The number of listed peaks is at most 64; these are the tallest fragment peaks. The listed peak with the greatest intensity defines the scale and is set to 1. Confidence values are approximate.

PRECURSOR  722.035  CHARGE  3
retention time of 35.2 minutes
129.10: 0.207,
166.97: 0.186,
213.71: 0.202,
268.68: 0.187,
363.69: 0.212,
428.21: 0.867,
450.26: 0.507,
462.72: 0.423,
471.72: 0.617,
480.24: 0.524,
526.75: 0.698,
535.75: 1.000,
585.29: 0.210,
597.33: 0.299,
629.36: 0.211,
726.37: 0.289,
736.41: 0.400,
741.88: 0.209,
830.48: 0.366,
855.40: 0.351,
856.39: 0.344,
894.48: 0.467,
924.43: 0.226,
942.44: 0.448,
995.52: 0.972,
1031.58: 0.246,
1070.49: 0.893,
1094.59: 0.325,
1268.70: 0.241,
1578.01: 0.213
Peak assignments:
mz,ion
736.41,y6
894.48,y8 +GT
995.52,y9 +T
1094.59,y10 +V
450.26,b4
597.33,b5 +F
726.37,b6 +E
363.69,b6^2
855.40,b7 +E
428.21,b7^2
942.44,b8 +S
471.72,b8^2
1070.49,b9 +Q
535.75,b9^2
585.29,b10^2 +V
129.10,y1-H2O
830.48,y8-CH4SO
924.43,b8-H2O
462.72,b8-H2O^2
526.75,b9-H2O^2
Peptide: RGHVFEESQVTGTPM(ox)FVVK, probability 0.99
PTMs: oxidation on M15 | Molecular formula: C96H150N26O29S | Monoisotopic mass: 2163.0783 Da | Explained intensity: 79% | Bond coverage: 9 of 18 | Protein: Elongation factor 2 (eef-2, P29691) | Taxon: Caenorhabditis elegans

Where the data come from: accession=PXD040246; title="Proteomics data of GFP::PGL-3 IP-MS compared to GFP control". Organism of origin: Caenorhabditis elegans. Experimental condition: material: embryos; treatment: heat stress (26 °C); extract: GFP-Trap immunoprecipitation. Cleaved with trypsin. Precursors were fragmented using HCD; instrument: Orbitrap Exploris 480.